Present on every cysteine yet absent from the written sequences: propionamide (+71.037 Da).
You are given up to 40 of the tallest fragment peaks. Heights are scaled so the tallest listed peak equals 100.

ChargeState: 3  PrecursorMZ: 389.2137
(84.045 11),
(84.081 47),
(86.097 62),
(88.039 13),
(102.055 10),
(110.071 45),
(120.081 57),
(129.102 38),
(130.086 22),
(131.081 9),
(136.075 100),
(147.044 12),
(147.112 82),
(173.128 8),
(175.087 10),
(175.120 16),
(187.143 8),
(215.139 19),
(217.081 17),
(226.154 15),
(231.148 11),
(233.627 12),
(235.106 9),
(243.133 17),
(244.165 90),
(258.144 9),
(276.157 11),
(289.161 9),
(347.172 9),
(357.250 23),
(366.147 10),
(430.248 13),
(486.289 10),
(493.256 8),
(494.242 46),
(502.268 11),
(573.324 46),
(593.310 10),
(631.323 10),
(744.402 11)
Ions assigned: 147.112 -> y1 +K, 244.165 -> y2 +P, 357.250 -> y3 +L, 486.289 -> y4 +E, 573.324 -> y5 +S, 347.172 -> b3 +KM[Oxidation]A, 494.242 -> b4 +F, 593.310 -> b5 +V, 129.102 -> y1-H2O, 130.086 -> y1-NH3, 226.154 -> y2-H2O, 215.139 -> internal EL-CO, 217.081 -> internal SE, 243.133 -> internal EL, 366.147 -> internal M[Oxidation]AF, 84.045 -> Imm-E-H2O, 84.081 -> Imm-K-NH3, 86.097 -> Imm-L/I, 102.055 -> Imm-E, 120.081 -> Imm-F
Assignment: KM[Oxidation]AFVSELPK - high, 99%
Molecular formula: C53H88N12O15S
Mass error: -1.7 ppm
Matched intensity: 66%
Residues the ladder does not order: K1-A3

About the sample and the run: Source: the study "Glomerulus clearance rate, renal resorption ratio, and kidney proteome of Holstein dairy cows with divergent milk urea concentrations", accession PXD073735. Taxonomy: Bos taurus. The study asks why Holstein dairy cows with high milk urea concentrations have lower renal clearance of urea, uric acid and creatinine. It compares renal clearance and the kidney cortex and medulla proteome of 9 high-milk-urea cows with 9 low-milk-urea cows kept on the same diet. Digested with trypsin. Acquisition was done on Q Exactive HF.